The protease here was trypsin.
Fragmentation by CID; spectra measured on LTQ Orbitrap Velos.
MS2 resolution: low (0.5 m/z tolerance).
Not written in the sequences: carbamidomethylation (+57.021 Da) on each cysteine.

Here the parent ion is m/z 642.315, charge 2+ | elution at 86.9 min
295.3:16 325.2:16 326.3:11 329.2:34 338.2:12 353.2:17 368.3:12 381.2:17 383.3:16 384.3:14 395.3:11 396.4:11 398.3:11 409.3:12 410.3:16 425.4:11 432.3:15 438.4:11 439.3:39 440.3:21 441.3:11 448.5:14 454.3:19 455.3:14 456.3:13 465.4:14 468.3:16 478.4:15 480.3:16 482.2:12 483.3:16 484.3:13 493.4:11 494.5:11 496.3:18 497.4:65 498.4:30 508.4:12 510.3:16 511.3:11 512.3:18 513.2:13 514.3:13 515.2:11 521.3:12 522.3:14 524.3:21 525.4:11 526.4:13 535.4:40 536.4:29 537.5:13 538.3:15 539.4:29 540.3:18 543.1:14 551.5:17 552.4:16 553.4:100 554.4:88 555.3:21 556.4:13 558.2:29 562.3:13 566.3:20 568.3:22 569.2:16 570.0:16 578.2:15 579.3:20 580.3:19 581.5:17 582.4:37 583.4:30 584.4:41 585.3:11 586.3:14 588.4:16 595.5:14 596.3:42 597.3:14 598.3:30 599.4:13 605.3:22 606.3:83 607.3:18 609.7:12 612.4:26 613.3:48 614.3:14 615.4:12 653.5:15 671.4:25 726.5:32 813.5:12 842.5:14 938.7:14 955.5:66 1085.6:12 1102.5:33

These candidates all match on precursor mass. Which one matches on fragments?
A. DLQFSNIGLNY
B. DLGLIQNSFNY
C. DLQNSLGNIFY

Select C (DLQNSLGNIFY). Matched fragment ions of the b and y series: 3 for A, 2 for B and 10 for C.

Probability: 0.99
Identified fragments: 329.2 is y2+ or a3+ | 454.3 is b4-NH3+ | 538.3 is y4-H2O+ | 558.2 is b5+ | 613.3 is y5+ | 614.3 is y5+ isotope | 671.4 is b6+ | 726.5 is y6+ | 813.5 is y7+ | 955.5 is b9+ | 1085.6 is b10-NH3+ | 1102.5 is b10+